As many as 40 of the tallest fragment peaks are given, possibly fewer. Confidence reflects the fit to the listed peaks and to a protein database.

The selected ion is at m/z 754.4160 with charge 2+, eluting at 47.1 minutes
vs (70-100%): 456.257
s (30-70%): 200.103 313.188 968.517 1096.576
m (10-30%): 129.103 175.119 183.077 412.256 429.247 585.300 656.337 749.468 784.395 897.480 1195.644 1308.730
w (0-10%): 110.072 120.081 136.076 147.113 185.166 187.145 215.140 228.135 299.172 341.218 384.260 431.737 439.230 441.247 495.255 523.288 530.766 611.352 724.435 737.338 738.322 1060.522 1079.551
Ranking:
* AQLVQALQAEPPSR	0.99
Modified residues: none
Formula: C65H110N20O21
Calculated mass: 1506.8154 Da
Precursor error: +1.3 ppm
Backbone bonds with an ion: 10 of 13
From protein: Chloride channel protein ClC-Ka (CLCNKA, P51800)
Protein positions: 597-610
Neutral mass: 1506.817 Da
Peak annotations: 175.119 -> y1, 183.077 -> b2-17, 200.103 -> b2, 228.135 -> int. VQ, 299.172 -> int. VQA, 313.188 -> b3, 341.218 -> int. QLV, 384.260 -> a4, 412.256 -> b4, 439.230 -> y4-17, 441.247 -> int. QALQ, 456.257 -> y4, 523.288 -> b5-17, 585.300 -> y5, 611.352 -> b6, 656.337 -> y6, 724.435 -> b7, 784.395 -> y7, 897.480 -> y8, 968.517 -> y9, 1079.551 -> y10-17, 1096.576 -> y10, 1195.644 -> y11, 1308.730 -> y12

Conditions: This one is from Homo sapiens. Recorded for this sample: material: kidney tissue; method: LC-MS/MS, Q Exactive HF. The protease here was trypsin. How were the ions fragmented? By HCD.